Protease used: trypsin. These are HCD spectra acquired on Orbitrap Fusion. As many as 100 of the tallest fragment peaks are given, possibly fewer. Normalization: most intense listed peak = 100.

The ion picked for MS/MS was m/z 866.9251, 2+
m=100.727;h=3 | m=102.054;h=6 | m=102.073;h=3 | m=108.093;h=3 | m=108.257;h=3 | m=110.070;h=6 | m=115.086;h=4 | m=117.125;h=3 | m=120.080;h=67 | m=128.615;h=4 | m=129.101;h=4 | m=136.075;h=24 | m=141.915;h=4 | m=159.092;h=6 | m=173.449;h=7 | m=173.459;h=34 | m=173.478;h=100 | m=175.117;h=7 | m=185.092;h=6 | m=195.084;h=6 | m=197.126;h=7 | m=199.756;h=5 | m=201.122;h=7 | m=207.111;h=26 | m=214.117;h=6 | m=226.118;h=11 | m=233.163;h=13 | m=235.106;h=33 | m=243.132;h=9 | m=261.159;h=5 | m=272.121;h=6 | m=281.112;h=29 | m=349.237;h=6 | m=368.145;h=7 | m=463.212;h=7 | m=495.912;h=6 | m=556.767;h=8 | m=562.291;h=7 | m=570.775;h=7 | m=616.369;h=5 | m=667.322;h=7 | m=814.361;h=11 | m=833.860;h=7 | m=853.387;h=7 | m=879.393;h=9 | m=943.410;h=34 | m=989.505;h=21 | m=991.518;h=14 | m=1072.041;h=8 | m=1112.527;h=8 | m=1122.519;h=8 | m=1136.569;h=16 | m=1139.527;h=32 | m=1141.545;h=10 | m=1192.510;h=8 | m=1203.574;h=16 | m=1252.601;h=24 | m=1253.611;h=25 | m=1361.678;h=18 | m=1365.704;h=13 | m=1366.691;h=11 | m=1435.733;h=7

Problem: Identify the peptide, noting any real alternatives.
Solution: FLEETGHEPVILSFD
Reliability: 99%
Alternative assignments: none in contention

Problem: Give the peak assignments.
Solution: 120.080 is immonium F | 943.410 is b8 | 1139.527 is b10 | 281.112 is y2 | 1253.611 is b11 isotope | 1252.601 is b11 | 233.163 is a2 | 1365.704 is b12 | 814.361 is b7 | 463.212 is y4-H2O | 368.145 is y3 | 102.054 is immonium E | 110.070 is immonium H | 261.159 is b2
Apparently also in the isolation window: GHSGWVTQIATTPQFPDMILSASR (3+, m/z 867.43): 175.117 is y1 | 853.387 is b8 | 989.505 is y9 | 1136.569 is y10 | 1361.678 is y12